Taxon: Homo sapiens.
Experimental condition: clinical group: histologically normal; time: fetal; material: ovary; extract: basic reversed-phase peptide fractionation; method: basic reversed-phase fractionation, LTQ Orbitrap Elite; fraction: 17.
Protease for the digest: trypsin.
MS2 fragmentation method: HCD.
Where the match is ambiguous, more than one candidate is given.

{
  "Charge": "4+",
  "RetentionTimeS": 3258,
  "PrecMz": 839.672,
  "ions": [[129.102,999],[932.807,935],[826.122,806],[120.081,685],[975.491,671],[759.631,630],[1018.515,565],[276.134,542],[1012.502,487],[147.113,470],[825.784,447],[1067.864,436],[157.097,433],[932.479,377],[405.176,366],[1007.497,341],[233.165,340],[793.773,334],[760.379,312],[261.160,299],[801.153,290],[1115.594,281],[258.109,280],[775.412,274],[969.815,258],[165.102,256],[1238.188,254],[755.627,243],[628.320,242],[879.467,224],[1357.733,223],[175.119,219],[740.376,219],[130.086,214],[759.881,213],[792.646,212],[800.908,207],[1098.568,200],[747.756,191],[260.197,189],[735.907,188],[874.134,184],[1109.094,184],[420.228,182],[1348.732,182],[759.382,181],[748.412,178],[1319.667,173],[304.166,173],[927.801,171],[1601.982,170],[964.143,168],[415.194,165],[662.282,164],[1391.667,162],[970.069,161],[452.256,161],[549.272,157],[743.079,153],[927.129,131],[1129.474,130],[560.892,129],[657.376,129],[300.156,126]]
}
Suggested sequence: [+43.0058]-LFQEC[+57.0215]C[+57.0215]PHSTDRVVLIGGKPDRVVEC[+57.0215]IK
Confidence in the match: 0.99
Also possible: none in contention
Chemical formula: C143H235N43O44S3
From protein: Heterogeneous nuclear ribonucleoprotein K (HNRNPK, P61978)
Measured neutral mass: 3354.659 Da
Marked peaks:
immonium F: 120.08
a1: 129.10
y1-NH3: 130.09
y1: 147.11
b1: 157.10
y2: 260.20
b2: 304.17
FQE internal: 405.18
b3-NH3: 415.19
y3: 420.23
y7^2+: 452.26
y4: 549.27
y13^2+: 735.91
y20^3+: 747.76
y22^3+: 825.78
y22^3+ isotope: 826.12
y24^3+: 932.48
y24^3+ isotope: 932.81
y25^3+: 975.49
y9-NH3: 1098.57
y9: 1115.59
y22^2+: 1238.19
y12: 1357.73